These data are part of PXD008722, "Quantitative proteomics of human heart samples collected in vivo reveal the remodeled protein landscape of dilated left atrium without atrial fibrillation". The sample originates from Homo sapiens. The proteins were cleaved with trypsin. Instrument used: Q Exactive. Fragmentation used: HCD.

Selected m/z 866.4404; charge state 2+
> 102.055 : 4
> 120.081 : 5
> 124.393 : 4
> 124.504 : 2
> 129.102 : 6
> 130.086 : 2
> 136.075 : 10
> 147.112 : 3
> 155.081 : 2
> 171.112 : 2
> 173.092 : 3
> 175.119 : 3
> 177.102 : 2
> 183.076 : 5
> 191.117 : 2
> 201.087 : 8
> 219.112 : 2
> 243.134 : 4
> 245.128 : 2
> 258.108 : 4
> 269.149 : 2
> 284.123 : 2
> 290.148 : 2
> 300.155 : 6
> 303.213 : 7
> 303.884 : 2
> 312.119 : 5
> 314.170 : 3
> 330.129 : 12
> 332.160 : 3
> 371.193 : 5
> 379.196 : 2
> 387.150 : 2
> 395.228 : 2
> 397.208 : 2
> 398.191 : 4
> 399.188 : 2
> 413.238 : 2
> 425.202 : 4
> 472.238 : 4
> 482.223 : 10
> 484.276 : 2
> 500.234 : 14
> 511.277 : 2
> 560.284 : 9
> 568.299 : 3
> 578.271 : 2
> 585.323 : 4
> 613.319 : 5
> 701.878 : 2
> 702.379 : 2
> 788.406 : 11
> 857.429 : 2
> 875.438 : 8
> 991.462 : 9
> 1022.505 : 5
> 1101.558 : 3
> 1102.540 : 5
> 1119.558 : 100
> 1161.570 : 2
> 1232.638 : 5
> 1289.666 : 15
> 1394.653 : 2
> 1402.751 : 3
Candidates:
1) EAELGLPFSPLC[+57.0215]DRK: very strong, 99%
Modified residues: carbamidomethylation on C12; Calculated mass: 1730.8662 Da; Precursor error: +0.1 ppm; Bonds covered: 11 of 14; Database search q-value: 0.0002; Measured neutral mass: 1730.866 Da; Residues whose order the peaks leave open: E1-A2, P10-L11, C12-D13
Assignments:
147.11	y1
303.21	y2
578.27	y4
788.41	y6
875.44	y7
1022.51	y8
1119.56	y9
560.28	y9^2+
1232.64	y10
1289.67	y11
1402.75	y12
701.88	y12^2+
201.09	b2
330.13	b3
500.23	b5
613.32	b6
129.10	y1-H2O
130.09	y1-NH3
1101.56	y9-H2O
1102.54	y9-NH3
183.08	b2-H2O
312.12	b3-H2O
425.20	b4-H2O
482.22	b5-H2O
102.06	a1
173.09	a2
472.24	a5
585.32	a6
171.11	int. LG
243.13	int. EL
245.13	int. PF
300.16	int. ELG
314.17	int. AEL
332.16	int. PFS
371.19	int. AELG
413.24	int. ELGL
120.08	immonium F
702.38	y12^2+ M+1